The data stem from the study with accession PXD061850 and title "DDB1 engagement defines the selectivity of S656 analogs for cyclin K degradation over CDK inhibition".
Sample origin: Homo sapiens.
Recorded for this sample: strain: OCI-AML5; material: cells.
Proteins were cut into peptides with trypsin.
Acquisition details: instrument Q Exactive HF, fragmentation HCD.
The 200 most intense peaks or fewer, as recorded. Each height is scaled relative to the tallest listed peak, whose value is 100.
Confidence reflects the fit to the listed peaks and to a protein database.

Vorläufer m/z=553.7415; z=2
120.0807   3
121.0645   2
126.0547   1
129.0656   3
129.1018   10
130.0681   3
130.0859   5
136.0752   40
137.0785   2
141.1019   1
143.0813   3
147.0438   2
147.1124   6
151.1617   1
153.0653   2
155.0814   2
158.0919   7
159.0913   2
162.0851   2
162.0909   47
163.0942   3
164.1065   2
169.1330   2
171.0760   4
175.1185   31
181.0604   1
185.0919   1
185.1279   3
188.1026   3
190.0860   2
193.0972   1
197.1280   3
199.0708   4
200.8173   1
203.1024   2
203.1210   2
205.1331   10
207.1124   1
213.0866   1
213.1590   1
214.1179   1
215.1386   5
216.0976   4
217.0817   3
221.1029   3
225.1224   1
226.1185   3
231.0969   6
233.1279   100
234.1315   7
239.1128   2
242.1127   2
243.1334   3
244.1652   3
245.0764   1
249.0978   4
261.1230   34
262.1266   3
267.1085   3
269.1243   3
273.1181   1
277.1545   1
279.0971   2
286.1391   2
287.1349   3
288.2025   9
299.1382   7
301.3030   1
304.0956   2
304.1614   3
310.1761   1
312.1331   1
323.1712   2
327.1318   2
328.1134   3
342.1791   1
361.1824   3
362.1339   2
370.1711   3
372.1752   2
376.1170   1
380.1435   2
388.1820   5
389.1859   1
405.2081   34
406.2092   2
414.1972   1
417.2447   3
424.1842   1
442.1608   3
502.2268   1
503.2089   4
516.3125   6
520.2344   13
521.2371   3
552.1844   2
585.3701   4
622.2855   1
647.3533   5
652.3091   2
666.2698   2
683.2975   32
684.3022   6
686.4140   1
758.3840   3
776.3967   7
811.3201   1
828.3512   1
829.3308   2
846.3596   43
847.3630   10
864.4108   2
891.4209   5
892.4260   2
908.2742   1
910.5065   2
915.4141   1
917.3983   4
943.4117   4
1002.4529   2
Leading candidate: (+26)-YAYYDTER 85% or anything else 15%
PTMs: an acetaldehyde adduct on the N-terminus | Calculated monoisotopic mass: 1105.4716 Da | Explained intensity: 69% | Bond coverage: 7 of 7 | From protein: Eukaryotic translation initiation factor 3 subunit F (EIF3F, O00303) | Position in protein: 239-246 | Measured neutral mass: 1105.468 Da
Explained peaks: 136.08 imm(Y), 137.08 imm(Y) iso1, 158.09 y1-17, 162.09 a1, 163.09 a1 iso1, 175.12 y1, 190.09 b1, 199.07 DT-18 internal, 203.10 TE-28 internal, 213.09 TE-18 internal, 217.08 DT internal, 231.10 TE internal, 233.13 a2, 234.13 a2 iso1, 261.12 b2, 262.13 b2 iso1, 279.10 YD internal, 287.13 y2-17, 299.14 YY-28 internal, 304.16 y2, 327.13 YY internal, 362.13 YDT-18 internal, 380.14 YDT internal, 388.18 y3-17, 389.19 y3-17 iso1, 405.21 y3, 406.21 y3 iso1, 424.18 b3, 442.16 YYD internal, 502.23 y4-18, 503.21 y4-17, 520.23 y4, 521.24 y4 iso1, 666.27 y5-17, 683.30 y5, 684.30 y5 iso1, 828.35 y6-18, 829.33 y6-17, 846.36 y6, 847.36 y6 iso1, 917.40 y7